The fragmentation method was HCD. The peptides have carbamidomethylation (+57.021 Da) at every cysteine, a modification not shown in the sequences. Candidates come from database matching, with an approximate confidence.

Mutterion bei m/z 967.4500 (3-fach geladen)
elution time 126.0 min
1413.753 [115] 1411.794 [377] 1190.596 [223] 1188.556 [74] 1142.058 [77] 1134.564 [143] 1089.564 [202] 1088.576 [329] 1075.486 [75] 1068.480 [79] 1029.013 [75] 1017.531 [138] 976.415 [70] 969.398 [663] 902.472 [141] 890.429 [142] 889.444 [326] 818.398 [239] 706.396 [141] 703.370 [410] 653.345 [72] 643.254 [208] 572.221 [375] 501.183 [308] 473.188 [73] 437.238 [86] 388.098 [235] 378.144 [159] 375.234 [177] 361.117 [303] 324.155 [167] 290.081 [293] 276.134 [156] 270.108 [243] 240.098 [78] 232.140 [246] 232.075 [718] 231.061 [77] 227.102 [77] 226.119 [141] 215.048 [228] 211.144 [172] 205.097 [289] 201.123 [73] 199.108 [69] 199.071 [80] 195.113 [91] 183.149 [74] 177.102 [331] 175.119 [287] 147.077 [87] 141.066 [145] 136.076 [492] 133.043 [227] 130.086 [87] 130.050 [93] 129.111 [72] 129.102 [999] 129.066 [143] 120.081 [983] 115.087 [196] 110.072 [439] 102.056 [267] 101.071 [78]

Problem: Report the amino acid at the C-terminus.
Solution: That is leucine or isoleucine (L/I).

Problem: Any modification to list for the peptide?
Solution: No, none.

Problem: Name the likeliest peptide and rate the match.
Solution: ACECPPELCEQDPLIAKADAQESRL
P(correct): 99%

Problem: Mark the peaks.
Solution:
m/z 375.234: y3
m/z 703.370: y6
m/z 818.398: y7
m/z 889.444: y8
m/z 1017.531: y9
m/z 1088.576: y10
m/z 1411.794: y13
m/z 706.396: y13^2+
m/z 1029.013: y18^2+
m/z 1142.058: y20^2+
m/z 1190.596: y21^2+
m/z 232.075: b2
m/z 361.117: b3
m/z 324.155: int. PPE
m/z 437.238: int. PPEL
m/z 101.071: immonium Q
m/z 102.056: immonium E
m/z 133.043: immonium C(cam)